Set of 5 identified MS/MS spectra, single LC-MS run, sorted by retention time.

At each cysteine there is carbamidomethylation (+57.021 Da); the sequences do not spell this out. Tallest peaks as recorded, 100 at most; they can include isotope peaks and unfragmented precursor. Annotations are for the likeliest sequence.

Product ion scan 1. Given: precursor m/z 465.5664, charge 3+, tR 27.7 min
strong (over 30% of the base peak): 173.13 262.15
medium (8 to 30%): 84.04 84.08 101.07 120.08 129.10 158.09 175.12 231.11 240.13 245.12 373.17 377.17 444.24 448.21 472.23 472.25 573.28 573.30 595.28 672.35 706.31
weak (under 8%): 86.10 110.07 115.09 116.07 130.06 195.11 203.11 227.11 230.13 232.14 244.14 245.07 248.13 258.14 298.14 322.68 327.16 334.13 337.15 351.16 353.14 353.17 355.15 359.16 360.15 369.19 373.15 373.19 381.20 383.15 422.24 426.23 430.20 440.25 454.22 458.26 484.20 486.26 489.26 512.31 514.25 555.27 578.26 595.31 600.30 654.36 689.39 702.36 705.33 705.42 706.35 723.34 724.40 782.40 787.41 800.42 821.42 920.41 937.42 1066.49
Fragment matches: 175.12 (y1) | 262.15 (y2) | 377.17 (y3) | 448.21 (y4) | 595.28 (y5) | 298.14 (y5²⁺) | 723.34 (y6) | 937.42 (y8) | 1066.49 (y9) | 458.26 (b4) | 573.28 (b5) | 672.35 (b6) | 800.42 (b7) | 158.09 (y1-NH3) | 244.14 (y2-H2O) | 245.12 (y2-NH3) | 359.16 (y3-H2O) | 360.15 (y3-NH3) | 430.20 (y4-H2O) | 578.26 (y5-NH3) | 705.33 (y6-H2O) | 706.31 (y6-NH3) | 353.17 (y6-H2O²⁺) | 920.41 (y8-NH3) | 440.25 (b4-H2O) | 555.27 (b5-H2O) | 654.36 (b6-H2O) | 782.40 (b7-H2O) | 173.13 (a2) | 240.13 (KE-H2O internal) | 245.07 (ED internal) | 258.14 (KE internal) | 355.15 (KED-H2O internal) | 373.17 (KED internal) | 472.23 (KEDV internal) | 84.04 (imm(E-H2O)) | 84.08 (imm(K-NH3)) | 86.10 (imm(L/I)) | 101.07 (imm(Q)) | 120.08 (imm(F))
Top hit: SIKEDVQFADSR
Estimated confidence: 90%
Close rivals: -
Mods: none
Intensity explained: 67%
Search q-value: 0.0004
Source protein: Urease subunit beta (ureB, P69996)
Residues: 327-338
Neutral mass: 1393.677 Da

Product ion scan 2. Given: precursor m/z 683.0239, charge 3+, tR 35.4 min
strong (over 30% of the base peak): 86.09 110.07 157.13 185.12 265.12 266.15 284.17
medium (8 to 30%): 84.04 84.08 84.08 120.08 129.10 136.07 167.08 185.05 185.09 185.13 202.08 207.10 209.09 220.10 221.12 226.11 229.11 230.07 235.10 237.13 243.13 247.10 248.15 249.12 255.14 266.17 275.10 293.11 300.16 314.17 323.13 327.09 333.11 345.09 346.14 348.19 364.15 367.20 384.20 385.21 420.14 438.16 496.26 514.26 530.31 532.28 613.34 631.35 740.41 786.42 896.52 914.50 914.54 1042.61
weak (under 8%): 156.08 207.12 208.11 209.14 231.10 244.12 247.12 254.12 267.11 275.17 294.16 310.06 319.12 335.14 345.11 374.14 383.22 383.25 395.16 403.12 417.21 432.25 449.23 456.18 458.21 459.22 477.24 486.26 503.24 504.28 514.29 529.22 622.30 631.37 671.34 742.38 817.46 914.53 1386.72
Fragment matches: 284.17 (y2) | 383.25 (y3) | 530.31 (y4) | 631.35 (y5) | 817.46 (y7) | 914.50 (y8) | 1042.61 (y9) | 1386.72 (y12) | 185.13 (b2) | 314.17 (b3) | 477.24 (b4) | 613.34 (y5-H2O) | 896.52 (y8-H2O) | 449.23 (y8-NH3²⁺) | 459.22 (b4-H2O) | 157.13 (a2) | 300.16 (AID internal) | 346.14 (EYA-H2O internal) | 364.15 (EYA internal) | 384.20 (FVH internal) | 385.21 (PSVT internal) | 532.28 (PSVTF internal) | 84.04 (imm(E-H2O)) | 84.08 (imm(K-NH3)) | 86.09 (imm(L/I)) | 136.07 (imm(Y))
Top hit: AIEYAIDNDKPSVTFVHK
Estimated confidence: 99%
Close rivals: -
Mods: none
Intensity explained: 37%
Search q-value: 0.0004
Source protein: Isocitrate dehydrogenase [NADP] (icd, P56063)
Residues: 222-239
Neutral mass: 2046.050 Da

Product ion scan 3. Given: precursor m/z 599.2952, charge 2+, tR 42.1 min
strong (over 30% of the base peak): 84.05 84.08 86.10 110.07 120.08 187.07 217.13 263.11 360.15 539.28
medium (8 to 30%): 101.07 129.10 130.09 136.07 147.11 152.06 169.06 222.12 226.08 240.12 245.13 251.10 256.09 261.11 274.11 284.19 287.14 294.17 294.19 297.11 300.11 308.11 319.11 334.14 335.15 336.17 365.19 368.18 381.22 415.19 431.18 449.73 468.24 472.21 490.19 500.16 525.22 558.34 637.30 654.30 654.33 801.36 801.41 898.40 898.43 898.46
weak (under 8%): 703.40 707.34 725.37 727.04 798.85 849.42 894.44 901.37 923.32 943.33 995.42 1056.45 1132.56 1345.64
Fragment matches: 147.11 (y1) | 294.19 (y2) | 381.22 (y3) | 468.24 (y4) | 539.28 (y5) | 654.30 (y6) | 801.36 (y7) | 898.43 (y8) | 449.73 (y8²⁺) | 187.07 (b2) | 129.10 (y1-H2O) | 130.09 (y1-NH3) | 637.30 (y6-NH3) | 169.06 (b2-H2O) | 334.14 (FDA internal) | 360.15 (PFD internal) | 431.18 (PFDA internal) | 84.05 (imm(E-H2O)) | 84.08 (imm(K-NH3)) | 86.10 (imm(L/I)) | 120.08 (imm(F))
Top hit: EGIPFDASSFK
Estimated confidence: 99%
Close rivals: -
Mods: none
Intensity explained: 48%
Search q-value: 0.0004
Source protein: Glutamine synthetase (glnA, Q9ZLW5)
Residues: 55-65
Neutral mass: 1196.576 Da

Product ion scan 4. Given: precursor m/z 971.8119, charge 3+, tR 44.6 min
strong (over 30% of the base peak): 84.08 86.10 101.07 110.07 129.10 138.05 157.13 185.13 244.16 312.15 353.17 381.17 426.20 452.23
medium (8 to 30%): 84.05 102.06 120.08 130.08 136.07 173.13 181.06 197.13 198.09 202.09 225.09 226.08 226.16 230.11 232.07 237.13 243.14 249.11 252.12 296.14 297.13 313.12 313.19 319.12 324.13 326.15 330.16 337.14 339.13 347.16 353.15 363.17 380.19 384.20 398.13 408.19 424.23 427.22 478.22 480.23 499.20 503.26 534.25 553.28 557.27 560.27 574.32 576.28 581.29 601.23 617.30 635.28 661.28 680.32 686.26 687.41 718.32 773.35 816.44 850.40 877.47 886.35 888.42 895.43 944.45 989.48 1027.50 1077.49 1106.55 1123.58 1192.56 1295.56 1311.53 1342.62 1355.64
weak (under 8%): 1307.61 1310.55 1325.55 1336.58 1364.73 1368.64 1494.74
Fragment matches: 244.16 (y2) | 503.26 (y4) | 574.32 (y5) | 687.41 (y6) | 816.44 (y7) | 1192.56 (y10) | 1307.61 (y11) | 185.13 (b2) | 313.19 (b3) | 427.22 (b4) | 129.10 (y1-H2O) | 130.08 (y1-NH3) | 557.27 (y5-NH3) | 1027.50 (y9-H2O) | 157.13 (a2) | 353.15 (TNH internal) | 452.23 (VTNH internal) | 84.05 (imm(E-H2O)) | 84.08 (imm(K-NH3)) | 86.10 (imm(L/I)) | 102.06 (imm(E)) | 110.07 (imm(H)) | 120.08 (imm(F))
Top hit: AIQNSIEVTNHVENGDFTQEIACVPK
Estimated confidence: 90%
Close rivals: -
Mods: only the fixed ones
Intensity explained: 31%
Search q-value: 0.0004
Neutral mass: 2912.414 Da

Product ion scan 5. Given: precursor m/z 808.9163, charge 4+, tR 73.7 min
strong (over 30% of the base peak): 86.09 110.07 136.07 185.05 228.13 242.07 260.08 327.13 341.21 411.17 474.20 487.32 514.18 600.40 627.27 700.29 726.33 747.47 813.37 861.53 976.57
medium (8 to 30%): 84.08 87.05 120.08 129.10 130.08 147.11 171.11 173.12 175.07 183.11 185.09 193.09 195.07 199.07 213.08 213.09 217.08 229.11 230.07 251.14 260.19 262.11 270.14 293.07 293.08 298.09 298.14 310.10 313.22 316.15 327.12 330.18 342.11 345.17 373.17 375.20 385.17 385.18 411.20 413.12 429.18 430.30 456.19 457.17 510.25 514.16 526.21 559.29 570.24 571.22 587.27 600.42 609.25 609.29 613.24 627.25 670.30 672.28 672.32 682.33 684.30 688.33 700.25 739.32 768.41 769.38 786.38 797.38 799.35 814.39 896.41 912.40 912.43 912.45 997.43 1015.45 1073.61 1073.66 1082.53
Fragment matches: 147.11 (y1) | 260.19 (y2) | 430.30 (y4) | 487.32 (y5) | 600.40 (y6) | 747.47 (y7) | 861.53 (y8) | 976.57 (y9) | 1073.61 (y10) | 260.08 (b3) | 373.17 (b4) | 688.33 (b7) | 130.08 (y1-NH3) | 185.05 (b2-H2O) | 242.07 (b3-H2O) | 571.22 (b6-H2O) | 670.30 (b7-H2O) | 175.07 (a2) | 345.17 (a4) | 228.13 (LGG internal) | 298.14 (DTV-H2O internal) | 316.15 (DTV internal) | 327.13 (NPD internal) | 341.21 (LGGL internal) | 375.20 (NFL internal) | 413.12 (DCH internal) | 510.25 (CHIV internal) | 526.21 (DCHI internal) | 587.27 (PDNFL internal) | 84.08 (imm(K-NH3)) | 86.09 (imm(L/I)) | 87.05 (imm(N)) | 120.08 (imm(F))
Top hit: DSGLDTVSVTDCHIVLGYLNPDNFLGGLIK
Estimated confidence: 90%
Close rivals: -
Mods: only the fixed ones
Intensity explained: 42%
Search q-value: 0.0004
Neutral mass: 3231.636 Da

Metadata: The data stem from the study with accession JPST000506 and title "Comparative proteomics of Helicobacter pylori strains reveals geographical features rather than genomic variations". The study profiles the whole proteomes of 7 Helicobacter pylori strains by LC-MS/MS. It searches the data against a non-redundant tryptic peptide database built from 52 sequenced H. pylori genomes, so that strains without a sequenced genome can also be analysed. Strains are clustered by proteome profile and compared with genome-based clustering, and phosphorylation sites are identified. Sample conditions: organism: Helicobacter pylori. The enzyme used for digestion was trypsin.